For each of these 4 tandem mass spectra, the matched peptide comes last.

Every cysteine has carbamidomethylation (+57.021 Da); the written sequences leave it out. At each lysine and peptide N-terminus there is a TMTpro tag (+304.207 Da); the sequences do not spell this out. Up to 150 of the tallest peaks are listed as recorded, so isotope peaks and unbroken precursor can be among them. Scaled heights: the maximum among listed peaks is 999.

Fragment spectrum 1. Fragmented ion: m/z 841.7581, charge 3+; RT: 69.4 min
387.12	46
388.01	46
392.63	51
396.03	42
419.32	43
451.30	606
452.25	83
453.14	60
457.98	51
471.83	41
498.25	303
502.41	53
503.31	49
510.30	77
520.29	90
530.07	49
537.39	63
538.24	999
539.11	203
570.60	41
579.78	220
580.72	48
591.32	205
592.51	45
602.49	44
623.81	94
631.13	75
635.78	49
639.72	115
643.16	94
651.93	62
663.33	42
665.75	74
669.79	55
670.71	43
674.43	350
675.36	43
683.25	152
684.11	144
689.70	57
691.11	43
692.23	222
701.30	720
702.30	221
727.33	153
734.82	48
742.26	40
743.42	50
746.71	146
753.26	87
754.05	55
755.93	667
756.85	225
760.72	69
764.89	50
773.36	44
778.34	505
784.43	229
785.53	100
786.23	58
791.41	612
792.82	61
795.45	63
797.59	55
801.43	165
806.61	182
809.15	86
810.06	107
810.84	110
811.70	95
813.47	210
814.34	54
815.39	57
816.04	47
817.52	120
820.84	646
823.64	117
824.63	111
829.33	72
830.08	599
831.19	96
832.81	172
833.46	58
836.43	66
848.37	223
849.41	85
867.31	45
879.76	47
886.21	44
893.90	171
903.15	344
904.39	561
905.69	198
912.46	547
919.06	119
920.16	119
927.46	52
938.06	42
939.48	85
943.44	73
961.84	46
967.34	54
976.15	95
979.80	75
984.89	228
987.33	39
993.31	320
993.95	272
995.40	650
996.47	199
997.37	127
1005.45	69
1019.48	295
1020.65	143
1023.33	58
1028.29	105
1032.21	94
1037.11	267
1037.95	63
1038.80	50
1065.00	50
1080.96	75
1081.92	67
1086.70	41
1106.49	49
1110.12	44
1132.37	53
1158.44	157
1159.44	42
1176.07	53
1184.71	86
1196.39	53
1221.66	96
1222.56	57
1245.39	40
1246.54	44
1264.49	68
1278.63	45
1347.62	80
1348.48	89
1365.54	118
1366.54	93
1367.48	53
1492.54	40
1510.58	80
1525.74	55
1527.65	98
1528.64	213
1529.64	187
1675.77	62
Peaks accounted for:
y2	538.24
y3	701.30
b12-H2O 2+	755.93
y5	995.40
b5	791.41
y1	451.30
b6	904.39
b11-H2O 2+	674.43
b14-H2O 2+	903.15
b15 2+	993.31
y5 2+	498.25
b7	1019.48
b16 2+	1037.11
y4	848.37
b4	692.23
y3 M+1	702.30
y6 2+	579.78
b12	1528.64
b3	591.32
y2 M+1	539.11
y5 M+1	996.47
b12 M+1	1529.64
y11-H2O 2+	801.43
y6	1158.44
b11 2+ or y3-H2O	683.25
b7 M+1	1020.65
b11	1365.54
b10 2+	639.72
y11 2+	810.84
b9	1221.66
b11 M+1	1366.54
b2 or y2-H2O	520.29
y10 2+	753.26
y4 M+1	849.41
y1 M+1	452.25
b13	1675.77
b9 M+1	1222.56
b8	1106.49
b3 M+1	592.51
b10	1278.63
b5-H2O	773.36
y6 M+1	1159.44
Likeliest peptide: NTATVLDSDGSYFM[Oxidation]YSK
Probability: 99%
PTMs: oxidation on M14
Precursor mass error: +1.1 ppm
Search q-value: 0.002
Neutral mass: 2522.252 Da

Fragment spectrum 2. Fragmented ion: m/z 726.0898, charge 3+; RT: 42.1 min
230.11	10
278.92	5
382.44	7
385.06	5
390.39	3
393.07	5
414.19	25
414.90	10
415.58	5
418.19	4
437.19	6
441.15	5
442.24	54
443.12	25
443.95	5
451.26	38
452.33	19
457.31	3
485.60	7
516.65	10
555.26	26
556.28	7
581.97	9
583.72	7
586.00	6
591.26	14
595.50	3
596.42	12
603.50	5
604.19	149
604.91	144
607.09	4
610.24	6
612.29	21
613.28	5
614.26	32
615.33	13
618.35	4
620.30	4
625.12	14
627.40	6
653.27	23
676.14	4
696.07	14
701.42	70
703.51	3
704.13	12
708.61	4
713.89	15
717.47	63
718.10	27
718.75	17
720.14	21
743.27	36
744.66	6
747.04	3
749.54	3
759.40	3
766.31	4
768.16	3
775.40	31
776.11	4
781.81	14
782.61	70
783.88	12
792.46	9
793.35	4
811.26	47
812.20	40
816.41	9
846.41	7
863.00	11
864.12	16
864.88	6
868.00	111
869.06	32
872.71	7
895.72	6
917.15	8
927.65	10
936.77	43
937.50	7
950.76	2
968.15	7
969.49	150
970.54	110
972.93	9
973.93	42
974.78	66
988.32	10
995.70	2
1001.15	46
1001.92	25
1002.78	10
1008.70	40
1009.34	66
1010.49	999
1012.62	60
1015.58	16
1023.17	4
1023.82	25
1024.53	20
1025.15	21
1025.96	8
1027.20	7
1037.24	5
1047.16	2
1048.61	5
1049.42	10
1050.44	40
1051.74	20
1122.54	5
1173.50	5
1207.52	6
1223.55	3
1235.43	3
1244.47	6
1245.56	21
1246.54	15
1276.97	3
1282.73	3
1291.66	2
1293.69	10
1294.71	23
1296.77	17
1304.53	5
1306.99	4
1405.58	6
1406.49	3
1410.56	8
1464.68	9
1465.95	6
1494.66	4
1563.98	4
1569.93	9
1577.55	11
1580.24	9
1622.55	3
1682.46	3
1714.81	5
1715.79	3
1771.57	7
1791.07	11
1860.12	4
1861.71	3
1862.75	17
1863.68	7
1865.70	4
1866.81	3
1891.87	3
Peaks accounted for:
y5	969.49
b5 2+	604.19
y9 2+	868.00
y5 M+1	970.54
y6 2+	701.42
b7 2+	717.47
b1	442.24
y1	451.26
y3	743.27
y2	614.26
b4	775.40
b2	555.26
a1	414.19
b3	612.29
precursor-H2O 3+	720.14
y2 M+1	615.33
b2 M+1	556.28
b3 M+1	613.28
Likeliest peptide: HLGYKPEEYK
Probability: 99%
PTMs: only the fixed ones
Precursor mass error: -1.6 ppm
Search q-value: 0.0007
Taxon: Homo sapiens
Neutral mass: 2175.248 Da

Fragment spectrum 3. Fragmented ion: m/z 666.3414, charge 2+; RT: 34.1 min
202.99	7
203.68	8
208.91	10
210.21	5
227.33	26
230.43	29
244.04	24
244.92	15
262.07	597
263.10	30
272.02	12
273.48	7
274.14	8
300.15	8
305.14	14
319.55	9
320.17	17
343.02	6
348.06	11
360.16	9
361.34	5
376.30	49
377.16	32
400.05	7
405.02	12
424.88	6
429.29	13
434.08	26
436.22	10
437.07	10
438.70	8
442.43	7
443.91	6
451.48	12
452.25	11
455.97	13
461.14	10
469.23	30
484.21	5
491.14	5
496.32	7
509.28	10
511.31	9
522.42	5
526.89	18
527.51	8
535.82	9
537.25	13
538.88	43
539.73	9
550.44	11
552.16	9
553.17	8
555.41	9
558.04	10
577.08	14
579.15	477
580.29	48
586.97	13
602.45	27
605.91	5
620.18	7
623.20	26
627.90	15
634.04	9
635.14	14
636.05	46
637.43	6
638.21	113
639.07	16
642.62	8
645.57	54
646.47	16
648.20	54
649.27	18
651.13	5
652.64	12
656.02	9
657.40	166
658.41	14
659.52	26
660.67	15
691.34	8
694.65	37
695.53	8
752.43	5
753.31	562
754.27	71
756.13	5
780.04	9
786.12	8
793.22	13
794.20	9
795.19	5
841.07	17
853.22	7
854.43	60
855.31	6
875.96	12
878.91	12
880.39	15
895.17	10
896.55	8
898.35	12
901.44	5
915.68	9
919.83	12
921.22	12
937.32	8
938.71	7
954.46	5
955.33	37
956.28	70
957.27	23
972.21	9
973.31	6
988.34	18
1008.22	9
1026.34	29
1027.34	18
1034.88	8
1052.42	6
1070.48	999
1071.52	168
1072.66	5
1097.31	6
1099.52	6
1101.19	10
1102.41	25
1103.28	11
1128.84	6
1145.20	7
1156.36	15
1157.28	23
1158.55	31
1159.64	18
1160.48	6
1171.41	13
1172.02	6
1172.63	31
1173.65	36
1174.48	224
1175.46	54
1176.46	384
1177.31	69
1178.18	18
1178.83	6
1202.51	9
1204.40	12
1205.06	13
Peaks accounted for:
b7	1070.48
y2	262.07
b4	753.31
y5	579.15
b7 M+1	1071.52
precursor-H2O 2+	657.40
b3	638.21
b4 M+1	754.27
y8	956.28
b5	854.43
b1	376.30
y5 M+1	580.29
b6	955.33
y2-H2O	244.04
y8 M+1	957.27
b8	1157.28
b3 M+1	639.07
b5 M+1	855.31
Likeliest peptide: AYVDTTDSR
Probability: 99%
PTMs: only the fixed ones
Precursor mass error: -0.5 ppm
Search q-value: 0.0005
Taxon: Homo sapiens
Neutral mass: 1330.668 Da

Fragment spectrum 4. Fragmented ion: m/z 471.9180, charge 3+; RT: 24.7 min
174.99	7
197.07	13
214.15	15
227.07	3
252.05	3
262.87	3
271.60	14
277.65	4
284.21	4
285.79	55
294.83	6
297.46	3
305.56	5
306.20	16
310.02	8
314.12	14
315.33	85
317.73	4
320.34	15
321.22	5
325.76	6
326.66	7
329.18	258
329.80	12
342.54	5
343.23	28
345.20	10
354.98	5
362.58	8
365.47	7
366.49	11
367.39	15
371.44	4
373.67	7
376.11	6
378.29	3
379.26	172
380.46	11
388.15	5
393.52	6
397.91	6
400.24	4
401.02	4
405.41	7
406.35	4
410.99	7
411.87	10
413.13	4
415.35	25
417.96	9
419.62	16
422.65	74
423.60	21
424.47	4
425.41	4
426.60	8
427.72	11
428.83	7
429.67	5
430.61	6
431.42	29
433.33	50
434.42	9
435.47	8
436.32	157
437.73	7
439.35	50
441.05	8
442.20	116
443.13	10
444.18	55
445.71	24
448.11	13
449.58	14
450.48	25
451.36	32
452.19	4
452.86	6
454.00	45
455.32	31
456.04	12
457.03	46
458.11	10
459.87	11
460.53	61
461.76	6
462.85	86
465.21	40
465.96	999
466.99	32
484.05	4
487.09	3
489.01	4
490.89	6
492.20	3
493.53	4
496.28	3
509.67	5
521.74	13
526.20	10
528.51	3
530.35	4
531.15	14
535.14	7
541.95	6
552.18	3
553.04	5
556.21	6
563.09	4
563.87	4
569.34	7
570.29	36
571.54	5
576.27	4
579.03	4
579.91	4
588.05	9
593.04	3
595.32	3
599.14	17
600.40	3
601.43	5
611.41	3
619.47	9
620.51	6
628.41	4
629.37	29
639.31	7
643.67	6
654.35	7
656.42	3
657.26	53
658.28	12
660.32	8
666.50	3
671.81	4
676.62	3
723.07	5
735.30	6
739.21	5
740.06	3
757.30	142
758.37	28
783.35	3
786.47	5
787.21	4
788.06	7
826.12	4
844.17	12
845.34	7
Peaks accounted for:
precursor-H2O 3+	465.96
b3 2+	329.18
y7 2+	379.26
y7	757.30
b5 2+	442.20
y8 2+	422.65
b2 2+	285.79
b3	657.26
b2	570.29
a3	629.37
y7 M+1	758.37
b3 M+1	658.28
Likeliest peptide: QHSPEGEGLR
Probability: 90%
PTMs: only the fixed ones
Precursor mass error: -0.8 ppm
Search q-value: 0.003
Taxon: Homo sapiens
Neutral mass: 1412.732 Da

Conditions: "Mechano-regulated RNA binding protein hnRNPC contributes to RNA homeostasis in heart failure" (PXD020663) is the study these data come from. The origin of the sample is Homo sapiens. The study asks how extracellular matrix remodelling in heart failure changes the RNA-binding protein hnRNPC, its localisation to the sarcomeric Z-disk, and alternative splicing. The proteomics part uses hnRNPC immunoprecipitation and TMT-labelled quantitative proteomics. Digestion enzyme: trypsin. How were the spectra acquired? On Orbitrap Fusion Lumos, using CID. MS2 resolution: low (0.5 m/z tolerance).